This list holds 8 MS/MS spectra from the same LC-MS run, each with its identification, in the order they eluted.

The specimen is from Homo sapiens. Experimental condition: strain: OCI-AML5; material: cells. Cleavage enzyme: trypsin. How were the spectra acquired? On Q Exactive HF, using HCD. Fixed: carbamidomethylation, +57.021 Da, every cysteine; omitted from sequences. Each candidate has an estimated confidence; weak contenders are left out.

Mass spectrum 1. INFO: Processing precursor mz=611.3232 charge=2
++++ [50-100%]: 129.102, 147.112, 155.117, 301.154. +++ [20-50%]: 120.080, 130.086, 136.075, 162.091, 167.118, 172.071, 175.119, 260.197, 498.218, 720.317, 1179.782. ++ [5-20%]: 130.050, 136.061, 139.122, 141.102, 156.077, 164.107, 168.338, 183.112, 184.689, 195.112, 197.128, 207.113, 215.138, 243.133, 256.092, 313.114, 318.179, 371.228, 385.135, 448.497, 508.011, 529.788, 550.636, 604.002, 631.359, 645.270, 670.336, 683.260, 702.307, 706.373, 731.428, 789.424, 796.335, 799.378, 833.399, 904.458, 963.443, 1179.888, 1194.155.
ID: (+26)-YKDGTELELK (probable)
Marked peaks: 129.102: y1-H2O | 301.154: b2-NH3 | 147.112: y1 | 130.086: y1-NH3 | 162.091: a1 | 720.317: b6 | 136.075: imm Y | 260.197: y2 | 904.458: y8 | 371.228: y3-H2O | 702.307: b6-H2O | 789.424: y7 | 631.359: y5 | 833.399: b7 | 318.179: b2

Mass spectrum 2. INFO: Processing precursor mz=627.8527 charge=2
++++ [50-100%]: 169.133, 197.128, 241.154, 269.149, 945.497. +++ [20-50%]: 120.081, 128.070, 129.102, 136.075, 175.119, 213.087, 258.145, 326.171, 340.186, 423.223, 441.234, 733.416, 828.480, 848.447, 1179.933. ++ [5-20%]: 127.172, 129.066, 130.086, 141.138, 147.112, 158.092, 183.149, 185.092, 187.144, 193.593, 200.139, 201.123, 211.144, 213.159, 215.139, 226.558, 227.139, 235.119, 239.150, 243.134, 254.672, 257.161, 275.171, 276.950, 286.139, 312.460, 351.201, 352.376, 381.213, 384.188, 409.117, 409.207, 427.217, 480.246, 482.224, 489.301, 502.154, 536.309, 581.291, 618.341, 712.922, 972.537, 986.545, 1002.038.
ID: (+26)-IEGTPLETIQK (probable)
Marked peaks: 241.154: a2 | 269.149: b2 | 828.480: y7 | 326.171: b3 | 340.186: PLE internal | 258.145: y2-NH3 | 441.234: TPLE internal | 129.102: y1-H2O | 257.161: y2-H2O | 275.171: y2 | 147.112: y1 | 427.217: b4 | 618.341: y5 | 489.301: y4 | 130.086: y1-NH3 | 986.545: y9 | 409.207: b4-H2O

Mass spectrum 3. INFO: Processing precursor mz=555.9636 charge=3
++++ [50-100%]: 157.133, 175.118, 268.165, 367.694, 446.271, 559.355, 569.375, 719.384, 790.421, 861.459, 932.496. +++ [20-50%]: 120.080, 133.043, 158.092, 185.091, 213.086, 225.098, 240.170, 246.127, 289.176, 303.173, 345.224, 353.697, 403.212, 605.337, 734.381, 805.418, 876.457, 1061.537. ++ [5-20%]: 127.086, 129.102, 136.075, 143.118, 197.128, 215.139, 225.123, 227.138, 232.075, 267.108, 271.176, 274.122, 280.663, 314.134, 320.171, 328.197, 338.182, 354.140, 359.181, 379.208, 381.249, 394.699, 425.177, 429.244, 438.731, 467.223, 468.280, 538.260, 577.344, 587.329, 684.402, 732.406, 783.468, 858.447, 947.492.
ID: (+26)-LQISHEAAACITGLR (probable)
Marked peaks: 446.271: y4 | 175.118: y1 | 268.165: b2 | 367.694: b6^2 | 790.421: y7 | 559.355: y5 | 719.384: y6 | 932.496: y9 | 861.459: y8 | 403.212: b7^2 | 133.043: imm C(cam) | 240.170: a2 | 1061.537: y10 | 303.173: b5^2 | 345.224: y3 | 734.381: b6 | 805.418: b7 | 876.457: b8 | 246.127: CI-CO internal | 158.092: y1-NH3 | 605.337: b5 | 225.098: SH internal | 429.244: y4-NH3 | 438.731: b8^2 | 468.280: b4 | 394.699: b7-NH3^2 | 354.140: SHE internal | 267.108: HE internal | 381.249: b3 | 328.197: y3-NH3 | 232.075: AC internal | 467.223: ISHE internal | 947.492: b9 | 197.128: IT-H2O internal | 271.176: y2-NH3 | 577.344: a5 | 587.329: b5-H2O | 215.139: IT internal | 858.447: b8-H2O | 320.171: ISH-H2O internal | 338.182: ISH internal | 274.122: CI internal | 359.181: b6-NH3^2 | 425.177: SHEA internal

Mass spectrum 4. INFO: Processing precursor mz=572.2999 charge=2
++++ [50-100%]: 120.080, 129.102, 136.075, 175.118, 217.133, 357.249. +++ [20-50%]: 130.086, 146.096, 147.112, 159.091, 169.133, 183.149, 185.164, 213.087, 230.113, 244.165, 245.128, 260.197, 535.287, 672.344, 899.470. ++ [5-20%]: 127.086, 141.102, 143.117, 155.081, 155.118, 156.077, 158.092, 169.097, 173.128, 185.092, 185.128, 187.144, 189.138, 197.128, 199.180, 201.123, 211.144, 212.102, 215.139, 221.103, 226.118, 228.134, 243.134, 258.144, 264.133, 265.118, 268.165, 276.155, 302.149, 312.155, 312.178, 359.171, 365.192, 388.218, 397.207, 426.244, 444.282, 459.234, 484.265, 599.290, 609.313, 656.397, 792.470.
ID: (+26)-FAGGLHFSGPK (probable)
Marked peaks: 120.080: imm F | 217.133: a2 | 129.102: y1-H2O | 147.112: y1 | 146.096: a1 | 899.470: y9 | 130.086: y1-NH3 | 672.344: y6 | 245.128: b2 | 535.287: y5 | 244.165: y2 | 388.218: y4 | 359.171: b4 | 365.192: GGLH internal | 228.134: GGL internal | 302.149: b3 | 609.313: b6

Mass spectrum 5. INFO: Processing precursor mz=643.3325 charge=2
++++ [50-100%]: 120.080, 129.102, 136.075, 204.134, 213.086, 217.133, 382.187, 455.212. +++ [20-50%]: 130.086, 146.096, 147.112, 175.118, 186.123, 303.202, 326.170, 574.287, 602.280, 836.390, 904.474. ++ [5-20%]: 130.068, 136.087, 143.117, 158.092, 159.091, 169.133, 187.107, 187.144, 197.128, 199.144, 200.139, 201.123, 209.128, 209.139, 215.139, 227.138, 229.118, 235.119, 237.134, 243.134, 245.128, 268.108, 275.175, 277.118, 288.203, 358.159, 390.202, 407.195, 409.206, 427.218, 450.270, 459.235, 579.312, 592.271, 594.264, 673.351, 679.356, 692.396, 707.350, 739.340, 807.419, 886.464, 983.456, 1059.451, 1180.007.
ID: (+26)-AFHPDLEFVGK (probable)
Marked peaks: 204.134: y2 | 217.133: a2 | 129.102: y1-H2O | 120.080: imm F | 382.187: b3 | 455.212: PDLE internal | 213.086: PD internal | 602.280: PDLEF internal | 326.170: PDL internal | 147.112: y1 | 836.390: b7 | 904.474: y8 | 130.086: y1-NH3 | 186.123: y2-H2O | 303.202: y3 | 450.270: y4 | 692.396: y6 | 201.123: DL-CO internal | 390.202: LEF internal | 707.350: b6 | 594.264: b5 | 187.107: y2-NH3 | 235.119: HP internal | 983.456: b8 | 243.134: LE internal | 245.128: b2 | 807.419: y7 | 229.118: DL internal | 215.139: LE-CO internal | 886.464: y8-H2O | 277.118: EF internal | 358.159: DLE internal | 579.312: y5 | 679.356: a6

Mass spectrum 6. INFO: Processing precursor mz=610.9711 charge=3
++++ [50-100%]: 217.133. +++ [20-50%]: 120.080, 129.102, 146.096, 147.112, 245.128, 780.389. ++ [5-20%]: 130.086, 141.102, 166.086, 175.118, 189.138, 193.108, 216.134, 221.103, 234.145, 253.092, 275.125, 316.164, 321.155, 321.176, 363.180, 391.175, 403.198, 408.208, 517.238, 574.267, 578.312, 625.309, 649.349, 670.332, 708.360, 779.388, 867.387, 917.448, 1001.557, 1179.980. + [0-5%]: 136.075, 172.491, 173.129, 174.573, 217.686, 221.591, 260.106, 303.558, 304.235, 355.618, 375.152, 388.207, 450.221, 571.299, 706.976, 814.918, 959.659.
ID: (+26)-FAASGGFLHHMAGLSSSK (probable)
Marked peaks: 217.133: a2 | 120.080: imm F | 146.096: a1 | 245.128: b2 | 780.389: y8 | 129.102: y1-H2O | 147.112: y1 | 917.448: y9 | 130.086: y1-NH3 | 234.145: y2 | 649.349: y7 | 408.208: y4 | 578.312: y6 | 517.238: b6 | 321.176: y3 | 316.164: b3 | 216.134: y2-H2O | 275.125: HH internal | 403.198: b4 | 450.221: y9-H2O^2 | 260.106: MAG internal | 388.207: LHH internal

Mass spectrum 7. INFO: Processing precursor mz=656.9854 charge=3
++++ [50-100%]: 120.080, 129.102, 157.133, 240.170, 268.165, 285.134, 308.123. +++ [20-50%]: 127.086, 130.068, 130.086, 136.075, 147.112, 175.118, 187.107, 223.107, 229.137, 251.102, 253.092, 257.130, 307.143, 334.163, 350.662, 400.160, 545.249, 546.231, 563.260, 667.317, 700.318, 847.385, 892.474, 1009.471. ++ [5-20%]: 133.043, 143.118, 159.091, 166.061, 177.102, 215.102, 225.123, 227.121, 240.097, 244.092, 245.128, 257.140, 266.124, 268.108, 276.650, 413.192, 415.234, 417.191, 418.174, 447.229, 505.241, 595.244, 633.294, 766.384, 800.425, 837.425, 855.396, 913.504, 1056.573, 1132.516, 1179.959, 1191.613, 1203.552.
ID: (+26)-LQFHDVAGDIFHQQCK (probable)
Marked peaks: 120.080: imm F | 268.165: b2 | 285.134: FH internal | 240.170: a2 | 129.102: y1-H2O | 700.318: y5 | 334.163: b5^2 | 253.092: HD internal | 1009.471: b9 | 307.143: y2 | 667.317: b5 | 147.112: y1 | 563.260: y4 | 400.160: FHD internal | 847.385: y6 | 130.086: y1-NH3 | 546.231: y4-NH3 | 545.249: y4-H2O | 187.107: DV-CO internal | 350.662: y5^2 | 417.191: y3-H2O | 266.124: HQ internal | 276.650: b4^2 | 133.043: imm C(cam) | 257.140: FH-CO internal | 413.192: QFH internal | 1203.552: y10 | 244.092: AGD internal | 505.241: b9^2 | 415.234: b3 | 766.384: b6 | 418.174: y3-NH3 | 1132.516: y9 | 215.102: DV internal | 837.425: b7

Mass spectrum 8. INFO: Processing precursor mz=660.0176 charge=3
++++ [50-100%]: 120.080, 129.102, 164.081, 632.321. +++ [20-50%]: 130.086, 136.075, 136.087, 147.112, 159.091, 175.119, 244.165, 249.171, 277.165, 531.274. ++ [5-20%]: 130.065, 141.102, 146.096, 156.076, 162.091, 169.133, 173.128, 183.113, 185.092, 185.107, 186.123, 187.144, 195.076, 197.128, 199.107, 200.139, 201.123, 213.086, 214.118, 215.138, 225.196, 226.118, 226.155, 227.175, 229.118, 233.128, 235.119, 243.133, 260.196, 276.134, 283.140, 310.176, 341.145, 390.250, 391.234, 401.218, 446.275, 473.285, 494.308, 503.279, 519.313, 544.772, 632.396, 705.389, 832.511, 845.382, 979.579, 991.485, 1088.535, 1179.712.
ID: (+26)-HIITVDGKPPTWSEFPK (probable)
Marked peaks: 129.102: y1-H2O | 120.080: imm F | 164.081: b1 | 277.165: b2 | 159.091: imm W | 136.087: a1 | 147.112: y1 | 244.165: y2 | 249.171: a2 | 130.086: y1-NH3 | 473.285: b4-H2O | 544.772: y9^2 | 390.250: b3 | 1088.535: y9 | 991.485: y8 | 705.389: b6 | 226.155: y2-H2O | 391.234: y3